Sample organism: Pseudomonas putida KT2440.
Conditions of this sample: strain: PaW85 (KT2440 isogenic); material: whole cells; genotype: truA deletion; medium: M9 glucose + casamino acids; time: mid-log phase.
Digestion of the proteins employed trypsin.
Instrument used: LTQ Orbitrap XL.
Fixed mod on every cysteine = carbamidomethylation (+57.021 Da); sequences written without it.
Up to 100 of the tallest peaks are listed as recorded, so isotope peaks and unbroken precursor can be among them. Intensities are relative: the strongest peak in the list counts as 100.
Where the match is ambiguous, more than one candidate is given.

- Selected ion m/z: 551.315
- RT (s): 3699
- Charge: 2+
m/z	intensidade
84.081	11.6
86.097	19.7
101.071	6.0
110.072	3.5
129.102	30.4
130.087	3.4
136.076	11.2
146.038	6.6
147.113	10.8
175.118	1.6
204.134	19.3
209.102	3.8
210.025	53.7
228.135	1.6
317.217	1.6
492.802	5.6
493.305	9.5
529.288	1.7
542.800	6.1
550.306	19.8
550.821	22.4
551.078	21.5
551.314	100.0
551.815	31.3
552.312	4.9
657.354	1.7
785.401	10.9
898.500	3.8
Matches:
1. RQLMQQLGK [99%]
Elemental formula: C46H84N16O13S | Theoretical neutral mass: 1100.6124 Da | Intensity explained: 62% | Bonds covered: 5 of 8 | Source protein: Periplasmic chaperone PpiD (PP_2304, Q88KI6)
Peak identities: y1+ 147.11 | y2+ 204.13 | y3+ 317.22 | b4+ 529.29 | b5+ 657.35 | b6+ 785.40 | b7+ 898.50 | y1-H2O+ 129.10 | y1-NH3+ 130.09 | prec-NH3++ 542.80 | prec++ 551.31 | imm K-NH3 84.08 | imm L/I 86.10 | imm Q 101.07 | prec++ isotope 551.82 | prec++ 2nd isotope 552.31